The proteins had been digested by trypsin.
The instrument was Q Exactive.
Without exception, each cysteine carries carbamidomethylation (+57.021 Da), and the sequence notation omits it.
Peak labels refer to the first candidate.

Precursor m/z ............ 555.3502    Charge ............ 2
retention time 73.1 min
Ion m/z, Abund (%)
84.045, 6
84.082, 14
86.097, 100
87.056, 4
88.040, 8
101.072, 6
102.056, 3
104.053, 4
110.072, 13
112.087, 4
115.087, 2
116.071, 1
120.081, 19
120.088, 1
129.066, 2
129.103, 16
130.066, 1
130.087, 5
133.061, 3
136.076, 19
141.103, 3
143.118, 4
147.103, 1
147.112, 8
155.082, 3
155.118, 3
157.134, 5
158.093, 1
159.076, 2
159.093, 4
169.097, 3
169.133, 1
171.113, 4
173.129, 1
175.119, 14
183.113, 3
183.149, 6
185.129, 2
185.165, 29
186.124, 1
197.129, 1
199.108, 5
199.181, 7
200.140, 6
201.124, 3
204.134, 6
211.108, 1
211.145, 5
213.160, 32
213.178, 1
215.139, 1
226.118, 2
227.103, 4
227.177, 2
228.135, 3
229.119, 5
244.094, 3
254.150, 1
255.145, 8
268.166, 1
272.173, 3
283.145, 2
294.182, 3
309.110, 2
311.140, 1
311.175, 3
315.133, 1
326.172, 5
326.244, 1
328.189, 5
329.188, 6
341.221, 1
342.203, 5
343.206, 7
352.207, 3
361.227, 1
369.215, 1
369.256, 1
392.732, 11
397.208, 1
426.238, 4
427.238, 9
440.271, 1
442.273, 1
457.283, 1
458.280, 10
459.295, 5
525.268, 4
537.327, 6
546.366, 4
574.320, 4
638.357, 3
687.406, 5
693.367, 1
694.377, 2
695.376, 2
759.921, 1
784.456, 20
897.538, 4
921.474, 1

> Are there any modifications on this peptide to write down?
None.

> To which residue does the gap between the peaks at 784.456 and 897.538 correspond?
The residue matching the gap of 113.082 is leucine or isoleucine (L/I), residue mass 113.084.

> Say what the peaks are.
147.112 = y1 | 459.295 = y4 | 574.320 = y5 | 687.406 = y6 | 784.456 = y7 | 392.732 = y7++ | 897.538 = y8 | 213.160 = b2 | 326.244 = b3 | 129.103 = y1-H2O | 130.087 = y1-NH3 | 440.271 = y8-H2O++ | 185.165 = a2 | 315.133 = internal DAQ | 326.172 = internal PLD | 397.208 = internal PLDA | 525.268 = internal PLDAQ | 84.045 = imm Q-NH3 | 84.082 = imm K-NH3 | 86.097 = imm L/I | 88.040 = imm D | 101.072 = imm Q

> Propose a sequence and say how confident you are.
LVLPLDAQLK - 99%

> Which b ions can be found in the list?
b2 and b3.

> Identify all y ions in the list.
y1, y4, y5, y6, y7 and y8.

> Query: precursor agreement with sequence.
Error in ppm: +0.2 (calculated m/z 555.3501).

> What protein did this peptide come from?
Biopolymer transporter ExbD (MXAN_3005, Q1D809), residues 124 to 133.